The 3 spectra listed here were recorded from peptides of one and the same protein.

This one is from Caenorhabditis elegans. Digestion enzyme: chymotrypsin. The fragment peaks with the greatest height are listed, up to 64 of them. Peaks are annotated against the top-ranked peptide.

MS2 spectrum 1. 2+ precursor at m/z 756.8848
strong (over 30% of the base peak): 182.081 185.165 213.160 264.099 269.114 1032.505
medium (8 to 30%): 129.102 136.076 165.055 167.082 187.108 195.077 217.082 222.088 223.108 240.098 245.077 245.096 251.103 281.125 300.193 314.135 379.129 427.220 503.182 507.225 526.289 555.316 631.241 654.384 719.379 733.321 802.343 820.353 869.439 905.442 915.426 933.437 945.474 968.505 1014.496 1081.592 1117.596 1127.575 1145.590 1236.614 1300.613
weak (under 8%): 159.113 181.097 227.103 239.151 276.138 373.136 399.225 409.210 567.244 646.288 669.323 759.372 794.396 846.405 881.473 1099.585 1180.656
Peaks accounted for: 182.08: y_1, 269.11: y_2, 794.40: y_7, 1300.61: y_12, 213.16: b_2, 300.19: b_3, 719.38: b_7, 945.47: b_9, 1032.51: b_10, 1145.59: b_11, 251.10: y_2-H2O, 1236.61: y_12-CH4SO, 881.47: b_9-CH4SO, 968.51: b_10-CH4SO, 1014.50: b_10-H2O, 1081.59: b_11-CH4SO, 1127.58: b_11-H2O, 1180.66: b_12-CH4SO, 185.17: a_2, 1117.60: a_11, 159.11: int VS-CO, 187.11: int VS, 217.08: int ES, 227.10: int PE, 276.14: int M(ox)K, 314.14: int PES, 379.13: int SSGM(ox), 427.22: int PESI, 526.29: int PESIV, 136.08: imm. Y
Likeliest peptide: LVSSGM(ox)KPESIVSY (very high)

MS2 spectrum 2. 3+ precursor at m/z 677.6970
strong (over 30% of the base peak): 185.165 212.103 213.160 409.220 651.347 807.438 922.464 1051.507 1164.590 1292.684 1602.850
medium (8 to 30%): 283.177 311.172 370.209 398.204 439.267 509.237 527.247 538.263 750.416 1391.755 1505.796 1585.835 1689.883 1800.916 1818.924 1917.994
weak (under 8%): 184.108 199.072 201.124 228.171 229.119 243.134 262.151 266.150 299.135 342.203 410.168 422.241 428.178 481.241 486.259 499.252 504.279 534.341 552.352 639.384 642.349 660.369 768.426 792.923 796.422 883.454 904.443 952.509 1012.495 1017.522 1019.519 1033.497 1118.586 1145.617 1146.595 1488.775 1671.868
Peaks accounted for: 409.22: y_3, 538.26: y_4, 651.35: y_5, 750.42: y_6, 807.44: y_7, 922.46: y_8, 1051.51: y_9, 1164.59: y_10, 1292.68: y_11, 1391.76: y_12, 1505.80: y_13, 1602.85: y_14, 1689.88: y_15, 1818.92: y_16, 1917.99: y_17, 213.16: b_2, 342.20: b_3, 1033.50: y_9-H2O, 1488.78: y_13-NH3, 1585.84: y_14-NH3, 792.92: y_14-H2O²⁺, 1671.87: y_15-H2O, 1800.92: y_16-H2O, 185.17: a_2, 184.11: int PN-CO, 201.12: int VE-CO, 212.10: int PN, 228.17: int VK, 229.12: int VE, 243.13: int LE, 299.14: int SPN, 311.17: int PNV, 398.20: int SPNV, 428.18: int ESPN, 439.27: int PNVK, 486.26: int KLED, 552.35: int PNVKL
Likeliest peptide: IVESPNVKLEDGVLESRF (very high)

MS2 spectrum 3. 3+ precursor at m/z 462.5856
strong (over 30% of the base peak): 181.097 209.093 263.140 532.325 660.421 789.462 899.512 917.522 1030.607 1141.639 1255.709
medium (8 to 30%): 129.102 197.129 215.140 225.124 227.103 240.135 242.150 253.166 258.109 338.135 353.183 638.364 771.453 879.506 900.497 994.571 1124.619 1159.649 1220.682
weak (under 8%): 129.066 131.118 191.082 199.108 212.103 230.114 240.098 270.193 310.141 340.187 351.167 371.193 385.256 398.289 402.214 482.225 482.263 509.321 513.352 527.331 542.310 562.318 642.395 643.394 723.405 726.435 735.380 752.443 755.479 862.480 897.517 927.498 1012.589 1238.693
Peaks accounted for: 263.14: y_2, 532.33: y_4, 660.42: y_5, 789.46: y_6, 917.52: y_7, 1030.61: y_8, 1159.65: y_9, 227.10: b_2, 402.21: y_3-NH3, 643.39: y_5-NH3, 771.45: y_6-H2O, 899.51: y_7-H2O, 900.50: y_7-NH3, 1012.59: y_8-H2O, 1141.64: y_9-H2O, 1238.69: y_10-H2O, 209.09: b_2-H2O, 338.14: b_3-H2O, 199.11: a_2, 230.11: int QE-CO, 240.10: int QE-H2O, 242.15: int LQ, 258.11: int QE, 270.19: int LR, 340.19: int PEL, 353.18: int ELQ-H2O, 371.19: int ELQ, 398.29: int KLR, 527.33: int EKLR
Likeliest peptide: EPELQEKLRPF (very high)

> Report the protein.
Inositol-3-phosphate synthase (inos-1, G5ED01).

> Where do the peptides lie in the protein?
IVESPNVKLEDGVLESRF (14-31), EPELQEKLRPF (165-175), LVSSGMKPESIVSY (328-341).

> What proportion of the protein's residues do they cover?
Of the 525 residues in the protein, the peptides cover 43, or 8%.